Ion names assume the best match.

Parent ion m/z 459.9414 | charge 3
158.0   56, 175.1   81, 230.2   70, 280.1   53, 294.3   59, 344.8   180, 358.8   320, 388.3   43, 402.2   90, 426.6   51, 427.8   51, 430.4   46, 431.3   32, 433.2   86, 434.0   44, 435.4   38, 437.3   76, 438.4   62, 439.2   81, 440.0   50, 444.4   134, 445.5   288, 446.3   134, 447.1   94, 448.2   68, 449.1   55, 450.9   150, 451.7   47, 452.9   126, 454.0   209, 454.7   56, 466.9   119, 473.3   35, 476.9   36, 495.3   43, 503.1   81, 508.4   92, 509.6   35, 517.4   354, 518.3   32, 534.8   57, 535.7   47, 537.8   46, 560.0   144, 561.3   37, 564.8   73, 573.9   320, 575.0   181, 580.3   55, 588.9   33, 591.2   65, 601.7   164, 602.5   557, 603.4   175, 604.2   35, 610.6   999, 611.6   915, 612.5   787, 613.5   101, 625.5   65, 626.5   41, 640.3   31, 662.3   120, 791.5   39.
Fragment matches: y1 (175.1), y6 (662.3), b2^2+ (358.8), b3^2+ (402.2), b4^2+ (466.9), b5^2+ (517.4), b6^2+ (573.9), b7^2+ (602.5), b5-H2O^2+ (508.4), p-H2O^3+ (454.0)
Candidate: (tmt)-K(tmt)ESETLGR [very strong]
PTMs: a TMT 6/10/11-plex tag on the N-terminus and a TMT 6/10/11-plex tag on K1
Elemental formula: C53[13C]8H106N14[15N]2O19
Share of listed intensity explained: 26%
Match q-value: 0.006
From protein: Rho GTPase-activating protein 21 (ARHGAP21, Q5T5U3)
Protein's organism: Homo sapiens
Precursor neutral mass: 1376.802 Da
Order not shown by the fragments: K1-E2

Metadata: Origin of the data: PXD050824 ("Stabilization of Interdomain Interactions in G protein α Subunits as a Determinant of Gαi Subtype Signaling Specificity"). The analysed material came from Homo sapiens. The peptides result from digestion with trypsin. The spectra come from Orbitrap Fusion, and fragmentation was by CID. The fragment scans are low resolution (about ±0.5 m/z).